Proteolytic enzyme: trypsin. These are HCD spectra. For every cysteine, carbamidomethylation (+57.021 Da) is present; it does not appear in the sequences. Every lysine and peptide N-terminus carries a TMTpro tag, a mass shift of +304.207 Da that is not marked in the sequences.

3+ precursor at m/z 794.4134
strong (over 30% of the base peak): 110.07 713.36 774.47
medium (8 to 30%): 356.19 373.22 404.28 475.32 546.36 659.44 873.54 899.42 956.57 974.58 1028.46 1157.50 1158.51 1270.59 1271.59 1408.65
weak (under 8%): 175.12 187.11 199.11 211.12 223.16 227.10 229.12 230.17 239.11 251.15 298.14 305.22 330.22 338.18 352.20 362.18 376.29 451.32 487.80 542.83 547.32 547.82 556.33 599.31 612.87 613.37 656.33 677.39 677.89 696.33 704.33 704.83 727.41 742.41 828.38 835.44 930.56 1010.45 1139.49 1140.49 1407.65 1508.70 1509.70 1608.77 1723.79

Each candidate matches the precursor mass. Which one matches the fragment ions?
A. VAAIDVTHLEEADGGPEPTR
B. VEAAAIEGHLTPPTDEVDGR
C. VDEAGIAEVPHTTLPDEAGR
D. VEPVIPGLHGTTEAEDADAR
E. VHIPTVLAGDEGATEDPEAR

Option A. Totals of matched b and y ions: 23 for A, 2 for B, 2 for C, 2 for D and 2 for E.

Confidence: 99%
Assignments:
110.07  H immonium
175.12  y1
199.11  internal PT
211.12  internal TH-28
223.16  internal HL-28
227.10  internal PE
229.12  internal ID
239.11  internal TH
251.15  internal HL
305.22  cleaved tag
338.18  internal VTH
352.20  internal THL
356.19  y3-17
373.22  y3
376.29  a1
404.28  b1
475.32  b2
546.36  b3
547.32  b8-18^2+
547.82  b8-18^2+ 13C
556.33  b8^2+
599.31  y5
612.87  b9^2+
613.37  b9^2+ 13C
656.33  y6
659.44  b4
677.39  b10^2+
677.89  b10^2+ 13C
696.33  y7-17
704.33  y13^2+
713.36  y7
774.47  b5
828.38  y8
873.54  b6
899.42  y9
956.57  b7-18
974.58  b7
1010.45  y10-18
1028.46  y10
1139.49  y11-18
1140.49  y11-18 13C
1157.50  y11
1158.51  y11 13C
1270.59  y12
1271.59  y12 13C
1407.65  y13
1508.70  y14